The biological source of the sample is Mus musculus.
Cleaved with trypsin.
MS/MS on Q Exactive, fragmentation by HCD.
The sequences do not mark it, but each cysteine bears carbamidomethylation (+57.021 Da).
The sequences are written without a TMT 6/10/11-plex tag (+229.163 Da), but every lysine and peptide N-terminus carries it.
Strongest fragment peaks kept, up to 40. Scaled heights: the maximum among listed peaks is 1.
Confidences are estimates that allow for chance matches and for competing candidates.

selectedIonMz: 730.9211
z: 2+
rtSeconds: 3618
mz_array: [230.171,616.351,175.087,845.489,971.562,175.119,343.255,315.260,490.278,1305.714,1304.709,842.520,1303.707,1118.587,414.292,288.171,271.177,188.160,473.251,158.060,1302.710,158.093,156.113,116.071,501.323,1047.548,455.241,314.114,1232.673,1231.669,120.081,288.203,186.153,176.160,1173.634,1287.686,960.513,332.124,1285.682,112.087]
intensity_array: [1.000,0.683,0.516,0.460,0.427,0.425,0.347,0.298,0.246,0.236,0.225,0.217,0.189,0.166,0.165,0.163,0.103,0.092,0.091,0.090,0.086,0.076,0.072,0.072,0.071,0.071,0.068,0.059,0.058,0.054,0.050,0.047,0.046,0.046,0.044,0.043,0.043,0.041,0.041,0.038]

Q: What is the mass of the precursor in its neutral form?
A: 1459.828 Da [(m/z − 1.00728) × 2].

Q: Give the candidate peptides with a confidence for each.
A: LASDLLEW(ox)IR [good, 90%]

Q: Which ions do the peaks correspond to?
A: whole tag at 230.17, b4 at 616.35, y6 at 845.49, b7 at 971.56, y1 at 175.12, b1 at 343.26, a1 at 315.26, y3 at 490.28, b6 at 842.52, y9 at 1118.59, b2 at 414.29, y2-NH3 at 271.18, y3-NH3 at 473.25, y1-NH3 at 158.09, b3 at 501.32, y8 at 1047.55, int. EW(ox)-H2O at 314.11, y2 at 288.20, b8 at 1173.63, y7 at 960.51, int. EW(ox) at 332.12, Imm-R-NH3 at 112.09

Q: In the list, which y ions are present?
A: y1, y2, y3, y6, y7, y8 and y9.

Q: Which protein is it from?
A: Alpha-actinin-1 (Actn1, Q7TPR4), residues 282 to 291 (not unique: other genes encoding it, 1).

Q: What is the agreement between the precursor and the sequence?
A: Theoretical m/z 730.9192; mass error +2.7 ppm.